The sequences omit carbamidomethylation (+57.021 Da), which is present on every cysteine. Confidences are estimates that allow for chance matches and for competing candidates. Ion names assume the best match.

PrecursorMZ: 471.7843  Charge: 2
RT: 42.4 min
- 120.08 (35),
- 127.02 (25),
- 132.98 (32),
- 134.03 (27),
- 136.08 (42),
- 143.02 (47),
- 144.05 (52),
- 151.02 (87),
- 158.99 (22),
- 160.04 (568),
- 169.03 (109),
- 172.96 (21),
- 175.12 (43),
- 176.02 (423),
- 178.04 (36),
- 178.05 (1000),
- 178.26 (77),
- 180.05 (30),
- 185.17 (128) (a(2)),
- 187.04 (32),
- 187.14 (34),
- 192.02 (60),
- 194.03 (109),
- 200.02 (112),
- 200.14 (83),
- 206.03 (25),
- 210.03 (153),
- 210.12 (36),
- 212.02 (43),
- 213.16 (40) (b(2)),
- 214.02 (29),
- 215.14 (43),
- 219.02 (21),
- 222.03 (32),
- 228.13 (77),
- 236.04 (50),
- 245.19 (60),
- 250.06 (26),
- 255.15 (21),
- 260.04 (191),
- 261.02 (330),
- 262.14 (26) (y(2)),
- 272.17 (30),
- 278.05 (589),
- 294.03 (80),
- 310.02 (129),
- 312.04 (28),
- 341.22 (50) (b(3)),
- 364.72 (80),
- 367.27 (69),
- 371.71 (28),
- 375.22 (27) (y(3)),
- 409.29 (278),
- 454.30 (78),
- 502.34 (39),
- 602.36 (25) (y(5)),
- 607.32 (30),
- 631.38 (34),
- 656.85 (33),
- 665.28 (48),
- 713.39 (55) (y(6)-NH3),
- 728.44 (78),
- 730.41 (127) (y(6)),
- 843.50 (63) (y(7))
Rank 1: VLQNLLDK
Probability correct: 90%
Modifications: none | Precursor error: -0.6 ppm | Intensity explained: 8% | Cleavages seen: 5 of 7 | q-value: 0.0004 | Measured neutral mass: 941.554 Da

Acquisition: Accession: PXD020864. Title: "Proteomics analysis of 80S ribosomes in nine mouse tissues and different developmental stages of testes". Sample from Mus musculus. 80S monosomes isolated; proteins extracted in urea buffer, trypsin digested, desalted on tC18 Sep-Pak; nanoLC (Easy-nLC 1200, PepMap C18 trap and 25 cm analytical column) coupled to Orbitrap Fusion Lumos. Conditions of this sample: material: testis; time: 4 weeks postnatal; extract: 80S ribosome (monosome) proteins. The protein sample was treated with trypsin for digestion. Run on Orbitrap Fusion Lumos, fragmented with HCD.